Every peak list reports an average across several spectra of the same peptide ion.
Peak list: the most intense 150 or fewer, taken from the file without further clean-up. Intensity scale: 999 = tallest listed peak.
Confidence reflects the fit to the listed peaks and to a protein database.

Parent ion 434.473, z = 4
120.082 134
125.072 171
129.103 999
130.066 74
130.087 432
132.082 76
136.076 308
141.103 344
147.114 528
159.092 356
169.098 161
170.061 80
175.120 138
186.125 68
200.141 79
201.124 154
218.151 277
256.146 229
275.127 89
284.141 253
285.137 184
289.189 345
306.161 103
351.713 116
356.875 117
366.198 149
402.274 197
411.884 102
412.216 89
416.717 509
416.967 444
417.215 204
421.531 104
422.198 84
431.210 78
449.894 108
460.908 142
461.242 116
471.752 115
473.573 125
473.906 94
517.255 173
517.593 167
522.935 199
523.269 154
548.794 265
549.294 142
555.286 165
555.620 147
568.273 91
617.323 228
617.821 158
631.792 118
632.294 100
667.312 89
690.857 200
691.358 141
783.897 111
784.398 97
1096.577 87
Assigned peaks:
147.114: y1 +K
218.151: y2 +A
289.189: y3 +A
402.274: y4 +I
351.713: y7++ +GKD
1096.577: y10 +HQE
548.794: y10++
366.198: y10+++
617.323: y11++ +H
411.884: y11+++
690.857: y12++ +F
460.908: y12+++
783.897: y13++ +W
522.935: y13+++
555.286: y14+++ +P
416.717: y14++++
169.098: b2 +AP
667.312: b11++
129.103: y1-H2O
130.087: y1-NH3
200.141: y2-H2O
201.124: y2-NH3
471.752: y9-NH3++
141.103: a2
186.125: internal GK
256.146: internal PW-CO
275.127: internal HH
284.141: internal PW
285.137: internal FH
422.198: internal FHH
431.210: internal PWF
568.273: internal PWFH
120.082: immonium F
159.092: immonium W
412.216: y11+++ 13C
416.967: y14++++ 13C
417.215: y14++++ 13C2
461.242: y12+++ 13C
523.269: y13+++ 13C
549.294: y10++ 13C
555.620: y14+++ 13C
617.821: y11++ 13C
691.358: y12++ 13C
784.398: y13++ 13C
Interpretation: APWFHHQEGKDIAAK
Confidence in the match: 99%
Molecular formula: C80H115N23O21
Calculated mass: 1733.8638 Da
Matched intensity: 82%
Cleavages seen: 10 of 14
Protein: Glycerophosphodiester phosphodiesterase, periplasmic (glpQ, P09394)
Species: Escherichia coli

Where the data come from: The biological source of the sample is Escherichia coli. Fragmentation method: HCD.